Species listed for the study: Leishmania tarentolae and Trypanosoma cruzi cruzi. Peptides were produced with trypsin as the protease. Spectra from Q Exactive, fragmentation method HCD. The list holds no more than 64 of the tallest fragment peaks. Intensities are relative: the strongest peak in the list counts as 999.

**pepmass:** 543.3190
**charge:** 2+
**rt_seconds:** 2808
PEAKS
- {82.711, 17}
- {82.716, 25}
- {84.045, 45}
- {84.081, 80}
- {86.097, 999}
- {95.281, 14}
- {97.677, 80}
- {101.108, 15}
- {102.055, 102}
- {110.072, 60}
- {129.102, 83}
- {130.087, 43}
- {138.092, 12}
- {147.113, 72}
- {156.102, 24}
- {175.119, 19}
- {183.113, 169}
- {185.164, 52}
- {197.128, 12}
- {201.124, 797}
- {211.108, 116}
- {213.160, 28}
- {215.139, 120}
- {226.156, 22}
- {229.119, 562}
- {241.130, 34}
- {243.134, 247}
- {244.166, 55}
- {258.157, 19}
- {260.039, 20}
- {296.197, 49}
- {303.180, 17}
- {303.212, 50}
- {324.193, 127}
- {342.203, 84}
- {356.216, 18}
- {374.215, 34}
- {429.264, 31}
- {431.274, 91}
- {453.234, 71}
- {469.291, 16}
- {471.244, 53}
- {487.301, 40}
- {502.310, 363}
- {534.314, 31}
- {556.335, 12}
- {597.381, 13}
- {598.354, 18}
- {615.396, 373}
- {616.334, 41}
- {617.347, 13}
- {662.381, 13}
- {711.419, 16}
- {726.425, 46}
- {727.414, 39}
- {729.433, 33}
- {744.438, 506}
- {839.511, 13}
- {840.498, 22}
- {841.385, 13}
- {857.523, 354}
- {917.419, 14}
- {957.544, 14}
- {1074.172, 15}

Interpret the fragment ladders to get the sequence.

Charge 2+ and m/z 543.3190 put the neutral mass of the precursor at 1084.623 Da.

y series from the C-terminal end, starting value H2O + H+ (19.018):
y1 147.113: +128.095 = K
y2 303.212: +156.099 = R
y3 431.274: +128.062 = Q
y4 502.310: +71.036 = A
y5 615.396: +113.086 = L/I
y6 744.438: +129.042 = E
y7 857.523: +113.085 = L/I
From the last y ion up to MH+: 228.11 = possibly D + L/I, or E + V, or M + P (order not shown)

b ions, from the N-terminus, starting at a proton (1.007):
b2 229.119: +228.112 = possibly D + L/I, or E + V, or M + P (order not shown)
b3 342.203: +113.084 = L/I
b4 471.244: +129.041 = E

That gives <gap 228.112>LELAQRK; these steps do not settle the rest. I and L are not distinguished.

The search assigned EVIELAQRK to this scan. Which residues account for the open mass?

EV weighs 228.111, for the gap of 228.112.
Calculated mass 1084.624 Da; observed 1084.623 Da.

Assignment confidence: 99%
Explained peaks:
Imm-E-H2O 84.045
Imm-K-NH3 84.081
Imm-L/I 86.097
Imm-K 101.108
a1 102.055
y1-H2O 129.102
y1-NH3 130.087
y1 147.113
internal VI-CO 185.164
a2 201.124
b2-H2O 211.108
internal VI 213.160
internal IE-CO 215.139
b2 229.119
internal IE 243.134
y2 303.212
b3-H2O 324.193
b3 342.203
internal IEL 356.216
y7²⁺ 429.264
y3 431.274
b4-H2O 453.234
internal LAQR 469.291
b4 471.244
y4 502.310
prec-H2O²⁺ 534.314
y5 615.396
y6-H2O 726.425
y6-NH3 727.414
y6 744.438
y7-H2O 839.511
y7-NH3 840.498
y7 857.523